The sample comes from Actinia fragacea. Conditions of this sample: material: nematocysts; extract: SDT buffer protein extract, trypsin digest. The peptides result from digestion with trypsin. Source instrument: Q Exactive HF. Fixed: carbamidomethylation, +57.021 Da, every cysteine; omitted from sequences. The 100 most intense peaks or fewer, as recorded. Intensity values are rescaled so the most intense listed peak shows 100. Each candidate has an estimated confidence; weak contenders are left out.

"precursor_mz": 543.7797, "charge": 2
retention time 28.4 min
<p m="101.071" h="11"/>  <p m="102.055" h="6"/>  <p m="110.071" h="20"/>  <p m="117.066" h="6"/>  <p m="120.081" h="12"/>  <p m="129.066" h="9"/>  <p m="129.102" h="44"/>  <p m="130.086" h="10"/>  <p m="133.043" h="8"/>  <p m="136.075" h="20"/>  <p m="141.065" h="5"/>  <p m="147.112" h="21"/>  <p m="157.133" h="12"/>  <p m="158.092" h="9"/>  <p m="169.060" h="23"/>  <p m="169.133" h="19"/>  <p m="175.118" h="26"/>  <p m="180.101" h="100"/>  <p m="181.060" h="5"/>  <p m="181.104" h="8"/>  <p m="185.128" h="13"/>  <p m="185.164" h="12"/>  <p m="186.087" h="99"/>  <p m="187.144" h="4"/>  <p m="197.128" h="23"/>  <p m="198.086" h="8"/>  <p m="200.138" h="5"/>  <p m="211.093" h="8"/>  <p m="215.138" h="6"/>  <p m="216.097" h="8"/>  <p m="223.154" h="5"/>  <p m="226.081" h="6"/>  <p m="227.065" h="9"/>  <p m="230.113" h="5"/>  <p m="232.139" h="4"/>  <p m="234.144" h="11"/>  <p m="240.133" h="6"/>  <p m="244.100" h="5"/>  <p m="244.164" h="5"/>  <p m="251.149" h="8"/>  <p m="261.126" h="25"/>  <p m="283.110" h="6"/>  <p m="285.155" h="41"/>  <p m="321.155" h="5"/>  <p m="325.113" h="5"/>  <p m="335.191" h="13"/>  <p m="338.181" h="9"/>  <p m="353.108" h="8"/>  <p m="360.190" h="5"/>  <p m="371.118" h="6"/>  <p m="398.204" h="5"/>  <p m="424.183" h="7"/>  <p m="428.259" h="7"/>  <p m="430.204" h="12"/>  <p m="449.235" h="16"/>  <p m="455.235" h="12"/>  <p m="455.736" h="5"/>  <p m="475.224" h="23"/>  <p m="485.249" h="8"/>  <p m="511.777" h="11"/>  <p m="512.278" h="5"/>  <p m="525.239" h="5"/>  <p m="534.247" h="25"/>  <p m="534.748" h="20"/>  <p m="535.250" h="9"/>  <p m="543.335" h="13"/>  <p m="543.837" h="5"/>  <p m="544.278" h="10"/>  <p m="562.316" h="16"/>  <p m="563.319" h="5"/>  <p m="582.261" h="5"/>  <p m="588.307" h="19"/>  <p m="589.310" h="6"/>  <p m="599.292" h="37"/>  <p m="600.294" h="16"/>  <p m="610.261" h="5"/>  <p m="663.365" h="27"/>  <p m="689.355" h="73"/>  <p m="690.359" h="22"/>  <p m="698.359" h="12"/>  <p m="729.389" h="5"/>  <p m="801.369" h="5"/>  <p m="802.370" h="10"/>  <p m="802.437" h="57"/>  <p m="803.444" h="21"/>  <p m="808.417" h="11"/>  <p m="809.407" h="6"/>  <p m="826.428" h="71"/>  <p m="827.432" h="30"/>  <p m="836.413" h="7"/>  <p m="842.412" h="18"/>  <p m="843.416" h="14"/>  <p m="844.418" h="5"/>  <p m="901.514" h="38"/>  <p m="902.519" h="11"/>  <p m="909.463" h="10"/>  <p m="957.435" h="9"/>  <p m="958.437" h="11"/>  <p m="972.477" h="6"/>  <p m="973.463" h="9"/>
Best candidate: LM[Oxidation]YTLNTSK - 99%
Precursor mass error: +2.0 ppm
Cleavages seen: 8 of 8
Precursor neutral mass: 1085.545 Da
Specificity: one end was not made by the enzyme
What each peak is: y1-H2O+ (129.102), y1-NH3+ (130.086), Imm-Y (136.075), y1+ (147.112), b2-CH4SO+ (197.128), y2+ (234.144), b2+ (261.126), y3+ (335.191), b3-CH4SO+ (360.190), y4+ (449.235), p-CH4SO++ (511.777), p-CH4SO++ isotope (512.278), b4+ (525.239), y5+ (562.316), y5+ isotope (563.319), y6+ (663.365), y7-H2O+ (808.417), y7-NH3+ (809.407), y7+ (826.428), y7+ isotope (827.432), y8-CH4SO+ (909.463), y8+ (973.463)